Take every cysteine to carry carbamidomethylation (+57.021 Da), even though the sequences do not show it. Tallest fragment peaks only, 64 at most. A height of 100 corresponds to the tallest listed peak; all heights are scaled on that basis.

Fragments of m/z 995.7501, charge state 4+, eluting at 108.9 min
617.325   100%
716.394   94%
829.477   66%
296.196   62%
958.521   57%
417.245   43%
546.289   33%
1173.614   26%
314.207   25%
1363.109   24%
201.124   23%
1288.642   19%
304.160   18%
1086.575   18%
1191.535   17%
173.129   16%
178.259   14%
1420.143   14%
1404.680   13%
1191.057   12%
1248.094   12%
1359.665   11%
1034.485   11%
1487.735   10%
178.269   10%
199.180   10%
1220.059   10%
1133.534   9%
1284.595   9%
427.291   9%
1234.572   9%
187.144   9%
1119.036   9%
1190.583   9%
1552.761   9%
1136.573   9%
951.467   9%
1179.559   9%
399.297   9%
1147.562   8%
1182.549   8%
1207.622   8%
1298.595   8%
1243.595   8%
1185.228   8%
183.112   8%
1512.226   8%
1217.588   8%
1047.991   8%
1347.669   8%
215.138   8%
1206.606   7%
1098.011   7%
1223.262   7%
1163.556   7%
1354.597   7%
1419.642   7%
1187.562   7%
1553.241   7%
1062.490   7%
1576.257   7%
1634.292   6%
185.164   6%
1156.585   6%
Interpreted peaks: y2 304.160; y3 417.245; y4 546.289; y5 617.325; y6 716.394; y7 829.477; y8 958.521; y9 1086.575; y10 1173.614; y11 1288.642; y12 1359.665; y14 1487.735; y23 2+ 1243.595; y32 3+ 1185.228; b2 201.124; b3 314.207; b4 427.291; b29 2+ 1576.257; y10-NH3 1156.585; y25-H2O 2+ 1347.669; b2-H2O 183.112; b3-H2O 296.196; a2 173.129; a4 399.297
First choice: ISLLGTEYFEDLLLHHHTSTNAGAADSQELVAEIRE (90%)
Modified residues: none
Monoisotopic mass: 3978.9599 Da
Share of listed intensity explained: 64%
Backbone bonds with an ion: 16 of 35
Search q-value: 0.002
Protein's organism: Saccharomyces cerevisiae
Measured neutral mass: 3978.971 Da
Peptide ends: one end was not made by the enzyme

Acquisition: The analysed material came from Saccharomyces cerevisiae. Crosslinking mass spectrometry of recombinant budding yeast proteins to map how the shugoshin Sgo1 binds the condensin subunit Ycg1. Full-length Sgo1 with the condensin holo-complex, and an Sgo1 fragment (350-590) with a Ycg1-Brn1 subcomplex, were crosslinked with BS3 or EDC and the crosslinked bands were digested and analysed. Proteolysis: trypsin. Data acquired on Orbitrap Fusion Lumos.